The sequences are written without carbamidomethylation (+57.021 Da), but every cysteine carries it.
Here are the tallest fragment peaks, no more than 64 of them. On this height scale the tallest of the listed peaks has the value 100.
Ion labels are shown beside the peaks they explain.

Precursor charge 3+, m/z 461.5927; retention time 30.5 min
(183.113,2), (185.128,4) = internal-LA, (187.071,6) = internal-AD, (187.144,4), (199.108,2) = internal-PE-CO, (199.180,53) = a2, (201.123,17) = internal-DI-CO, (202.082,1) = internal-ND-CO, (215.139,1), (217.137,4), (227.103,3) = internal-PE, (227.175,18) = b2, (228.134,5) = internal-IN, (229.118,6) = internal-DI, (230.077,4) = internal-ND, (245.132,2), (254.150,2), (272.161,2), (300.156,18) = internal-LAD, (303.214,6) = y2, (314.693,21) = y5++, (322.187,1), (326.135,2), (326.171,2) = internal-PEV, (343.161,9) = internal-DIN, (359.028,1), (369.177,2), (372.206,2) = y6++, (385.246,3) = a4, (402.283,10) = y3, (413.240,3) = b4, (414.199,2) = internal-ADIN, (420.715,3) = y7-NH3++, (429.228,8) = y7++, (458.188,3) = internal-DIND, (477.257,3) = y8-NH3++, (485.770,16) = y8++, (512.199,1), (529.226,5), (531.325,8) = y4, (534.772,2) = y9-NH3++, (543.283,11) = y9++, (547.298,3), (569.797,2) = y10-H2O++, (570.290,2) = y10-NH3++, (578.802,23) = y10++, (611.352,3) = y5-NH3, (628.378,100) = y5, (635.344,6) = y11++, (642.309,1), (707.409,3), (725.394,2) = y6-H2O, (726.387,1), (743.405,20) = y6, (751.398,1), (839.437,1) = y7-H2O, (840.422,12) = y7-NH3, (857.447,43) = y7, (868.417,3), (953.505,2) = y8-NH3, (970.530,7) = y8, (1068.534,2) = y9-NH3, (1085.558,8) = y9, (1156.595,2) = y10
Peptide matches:
1. ILADINDPEVKR (near certain, 99%)
Elemental formula: C60H103N17O20
Theoretical neutral mass: 1381.7565 Da
Error: -0.2 ppm
Backbone bonds with an ion: 10 of 11
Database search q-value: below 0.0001
Source protein: Large ribosomal subunit protein mL38 (CTHT_0028920, G0S7V2)
Residues: 181-192
Organism: Chaetomium thermophilum
Stretches of unproven order: K11-R12

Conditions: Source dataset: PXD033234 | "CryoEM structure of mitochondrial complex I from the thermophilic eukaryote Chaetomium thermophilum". The sample under study is from Thermochaetoides thermophila. Conditions of this sample: material: purified mitochondrial complex I. The digesting enzyme was trypsin. Peptides were fragmented with HCD and the spectra were recorded on Orbitrap Fusion Lumos.